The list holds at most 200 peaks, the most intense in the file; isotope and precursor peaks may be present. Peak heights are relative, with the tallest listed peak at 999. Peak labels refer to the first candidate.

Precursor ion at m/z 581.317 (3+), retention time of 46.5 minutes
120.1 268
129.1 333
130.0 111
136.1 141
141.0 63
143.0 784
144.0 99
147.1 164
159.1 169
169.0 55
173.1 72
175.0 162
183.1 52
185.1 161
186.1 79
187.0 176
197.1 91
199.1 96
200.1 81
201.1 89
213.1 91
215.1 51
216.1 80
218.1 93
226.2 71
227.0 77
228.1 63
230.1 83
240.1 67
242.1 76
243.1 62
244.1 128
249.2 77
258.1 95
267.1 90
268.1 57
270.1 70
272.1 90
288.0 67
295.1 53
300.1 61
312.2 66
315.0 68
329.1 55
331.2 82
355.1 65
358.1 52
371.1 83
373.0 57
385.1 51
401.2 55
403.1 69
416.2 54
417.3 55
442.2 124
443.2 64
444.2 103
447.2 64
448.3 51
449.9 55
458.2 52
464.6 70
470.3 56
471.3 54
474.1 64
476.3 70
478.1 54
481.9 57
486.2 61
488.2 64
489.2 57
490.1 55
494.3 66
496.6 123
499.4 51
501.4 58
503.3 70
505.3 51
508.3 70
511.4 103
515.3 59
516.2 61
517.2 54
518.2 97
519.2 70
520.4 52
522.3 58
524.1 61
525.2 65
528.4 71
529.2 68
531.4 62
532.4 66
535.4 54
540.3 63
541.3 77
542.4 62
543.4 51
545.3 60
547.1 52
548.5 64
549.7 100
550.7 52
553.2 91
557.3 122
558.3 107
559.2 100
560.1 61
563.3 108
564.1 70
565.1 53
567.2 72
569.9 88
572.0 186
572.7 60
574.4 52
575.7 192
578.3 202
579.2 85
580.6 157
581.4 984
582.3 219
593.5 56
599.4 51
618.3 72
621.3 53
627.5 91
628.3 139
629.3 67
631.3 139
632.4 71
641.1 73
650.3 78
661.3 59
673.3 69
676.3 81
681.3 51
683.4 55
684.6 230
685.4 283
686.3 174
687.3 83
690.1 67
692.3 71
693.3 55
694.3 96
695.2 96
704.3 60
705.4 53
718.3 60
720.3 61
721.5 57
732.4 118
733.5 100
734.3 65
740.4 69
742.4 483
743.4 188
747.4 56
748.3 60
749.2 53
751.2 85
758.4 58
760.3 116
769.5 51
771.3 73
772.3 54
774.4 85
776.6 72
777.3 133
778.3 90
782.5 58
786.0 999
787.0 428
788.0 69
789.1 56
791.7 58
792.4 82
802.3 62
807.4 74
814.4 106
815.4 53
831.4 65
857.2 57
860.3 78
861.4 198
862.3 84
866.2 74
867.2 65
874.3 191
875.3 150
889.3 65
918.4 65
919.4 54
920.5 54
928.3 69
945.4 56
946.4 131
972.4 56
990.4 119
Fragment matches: [(147.1, "y1"), (218.1, "y2"), (331.2, "y3"), (444.2, "y4"), (557.3, "y5"), (742.4, "y13(2+)"), (258.1, "b2"), (329.1, "b3"), (442.2, "b4"), (628.3, "b5"), (685.4, "b6"), (129.1, "y1-H2O"), (230.1, "a2"), (814.4, "b7 or y7"), (629.3, "b5+i")]
Proposed sequence: KEALE[Carbamidomethyl]GENQELLLAK
Reliability: 0.50
Alternatives: KEALEGE[Carbamidomethyl]NQELLLAK - 0.15; [Carbamidomethyl]-KEALEGENQELLLAK - 0.10; KE[Carbamidomethyl]ALEGENQELLLAK - 0.05; something else - 0.20
The site of the modification is ambiguous.
Precursor neutral mass: 1740.929 Da

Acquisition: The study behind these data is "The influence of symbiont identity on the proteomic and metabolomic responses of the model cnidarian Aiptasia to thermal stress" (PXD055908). The sample comes from Exaiptasia diaphana. Sample conditions: material: host tissue fraction (symbionts removed). Digested with trypsin. The spectra come from Orbitrap Fusion Lumos, and fragmentation was by HCD. Expect fragment mass errors of up to 0.5 m/z.